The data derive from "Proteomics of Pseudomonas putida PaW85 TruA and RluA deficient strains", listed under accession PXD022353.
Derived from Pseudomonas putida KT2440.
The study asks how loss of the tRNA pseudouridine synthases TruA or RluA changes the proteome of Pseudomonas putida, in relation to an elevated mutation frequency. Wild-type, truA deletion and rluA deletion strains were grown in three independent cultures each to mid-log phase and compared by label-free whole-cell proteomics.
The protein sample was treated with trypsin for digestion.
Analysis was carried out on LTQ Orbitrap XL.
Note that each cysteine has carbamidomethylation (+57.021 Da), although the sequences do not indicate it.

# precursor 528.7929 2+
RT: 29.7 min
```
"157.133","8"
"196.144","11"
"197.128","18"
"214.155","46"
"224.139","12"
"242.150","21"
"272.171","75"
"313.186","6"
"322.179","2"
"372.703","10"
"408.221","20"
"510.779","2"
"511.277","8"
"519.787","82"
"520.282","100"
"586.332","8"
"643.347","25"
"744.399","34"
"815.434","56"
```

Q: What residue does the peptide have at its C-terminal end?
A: It is arginine (R).

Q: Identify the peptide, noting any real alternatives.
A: QLATGGKEPR
Chance of being right: 99%

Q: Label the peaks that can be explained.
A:
- 214.155: a2
- 224.139: b2-H2O
- 242.150: b2
- 272.171: y2
- 313.186: b3
- 322.179: y6²⁺
- 372.703: y7²⁺
- 408.221: y8²⁺
- 519.787: precursor-H2O²⁺
- 520.282: precursor-NH3²⁺
- 586.332: y5
- 643.347: y6
- 744.399: y7
- 815.434: y8

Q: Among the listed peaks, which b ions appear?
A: b2 and b3.

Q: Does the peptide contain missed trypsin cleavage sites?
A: Total missed: 1 (after K7).

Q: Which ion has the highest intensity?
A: The peak at m/z 520.282 is assigned to precursor-NH3²⁺, which represents the whole peptide after loss of ammonia.

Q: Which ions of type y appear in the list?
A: y2, y5, y6, y7 and y8.